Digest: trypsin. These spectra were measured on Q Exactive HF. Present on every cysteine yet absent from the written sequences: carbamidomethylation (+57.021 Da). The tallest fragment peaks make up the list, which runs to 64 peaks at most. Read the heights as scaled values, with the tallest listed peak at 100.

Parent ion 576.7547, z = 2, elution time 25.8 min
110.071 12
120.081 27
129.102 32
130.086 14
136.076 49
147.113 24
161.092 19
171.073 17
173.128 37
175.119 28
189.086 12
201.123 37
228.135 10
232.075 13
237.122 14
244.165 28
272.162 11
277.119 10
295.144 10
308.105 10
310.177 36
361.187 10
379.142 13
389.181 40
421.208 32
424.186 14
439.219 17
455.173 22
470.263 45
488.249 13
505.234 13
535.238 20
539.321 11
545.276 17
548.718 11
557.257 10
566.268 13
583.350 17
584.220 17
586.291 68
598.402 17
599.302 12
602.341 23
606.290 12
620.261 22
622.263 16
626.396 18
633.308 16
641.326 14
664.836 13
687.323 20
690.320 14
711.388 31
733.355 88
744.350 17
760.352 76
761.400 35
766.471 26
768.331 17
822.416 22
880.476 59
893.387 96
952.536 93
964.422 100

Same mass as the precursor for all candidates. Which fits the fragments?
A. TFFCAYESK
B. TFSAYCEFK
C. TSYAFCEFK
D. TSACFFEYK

D: TSACFFEYK. The matched b and y ions number 1 for A, 1 for B, 3 for C and 8 for D.

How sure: 0.99
Matched peaks: [(964.422, "y7+"), (893.387, "y6+"), (733.355, "y5+"), (586.291, "y4+"), (136.076, "imm(Y)"), (310.177, "y2+"), (129.102, "y1-H2O+"), (421.208, "y3-H2O+"), (120.081, "imm(F)"), (147.113, "y1+"), (455.173, "internal-CFF"), (161.092, "a2+"), (439.219, "y3+"), (584.220, "internal-CFFE"), (130.086, "y1-NH3+"), (424.186, "internal-FFE"), (379.142, "internal-ACF"), (189.086, "b2+")]